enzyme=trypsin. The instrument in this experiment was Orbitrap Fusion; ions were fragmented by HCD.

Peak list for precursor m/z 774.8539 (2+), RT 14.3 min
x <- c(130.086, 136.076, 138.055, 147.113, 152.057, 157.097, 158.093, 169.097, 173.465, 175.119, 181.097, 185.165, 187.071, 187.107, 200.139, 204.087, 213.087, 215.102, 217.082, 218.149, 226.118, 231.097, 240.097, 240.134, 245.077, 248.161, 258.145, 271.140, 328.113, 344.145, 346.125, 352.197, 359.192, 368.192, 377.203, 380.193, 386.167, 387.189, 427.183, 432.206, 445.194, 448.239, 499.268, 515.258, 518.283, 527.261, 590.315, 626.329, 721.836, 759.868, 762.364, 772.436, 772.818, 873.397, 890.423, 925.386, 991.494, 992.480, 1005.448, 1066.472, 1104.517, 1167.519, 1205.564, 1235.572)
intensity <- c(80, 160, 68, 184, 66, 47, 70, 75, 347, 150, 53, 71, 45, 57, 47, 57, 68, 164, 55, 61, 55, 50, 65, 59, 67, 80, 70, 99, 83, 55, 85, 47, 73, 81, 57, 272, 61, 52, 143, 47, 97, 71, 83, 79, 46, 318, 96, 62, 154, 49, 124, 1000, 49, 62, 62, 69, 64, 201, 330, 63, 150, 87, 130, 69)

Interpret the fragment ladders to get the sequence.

For precursor m/z 774.8539 and charge 2+: neutral mass 1547.693 Da.

With water plus a proton (19.018) as the starting point, the y ladder from the C-terminus reads:
y1 147.113: +128.095 = K
y2 248.161: +101.048 = T
y3 377.203: +129.042 = E
y4 448.239: +71.036 = A
y6 590.315: +142.076 = maybe A + A
y8 762.364: +172.049 = maybe D + G; order not shown
y9 890.423: +128.059 = Q
y10 1005.448: +115.025 = D
y11 1104.517: +99.069 = V
y12 1205.564: +101.047 = T
From the last y ion to the whole peptide (MH+): 343.14 = residues left unassigned

The b-ion series, read from the N-terminus, with a start of 1.007 (one proton):
b2 215.102: +214.095 = maybe D + V; order not shown
b3 344.145: +129.043 = E
b4 445.194: +101.049 = T

Putting the steps together: [214.095]ETVDQ[172.049][142.076]AETK. This is not a full sequence.

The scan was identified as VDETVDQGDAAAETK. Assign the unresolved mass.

214.095 Da is VD, whose residues add up to 214.095.
172.049 Da is GD, whose residues add up to 172.048.
142.076 Da is AA, whose residues add up to 142.074.
Its calculated mass is 1547.695 Da, and the precursor gives 1547.693.

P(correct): 99%
Peak annotations: 130.086 y1-NH3 | 147.113 y1 | 187.107 a2 | 215.102 b2 | 248.161 y2 | 328.113 internal DET-H2O | 344.145 b3 | 346.125 internal DET | 359.192 y3-H2O | 377.203 y3 | 427.183 b4-H2O | 445.194 b4 | 448.239 y4 | 590.315 y6 | 762.364 y8 | 873.397 y9-NH3 | 890.423 y9 | 1005.448 y10 | 1104.517 y11 | 1205.564 y12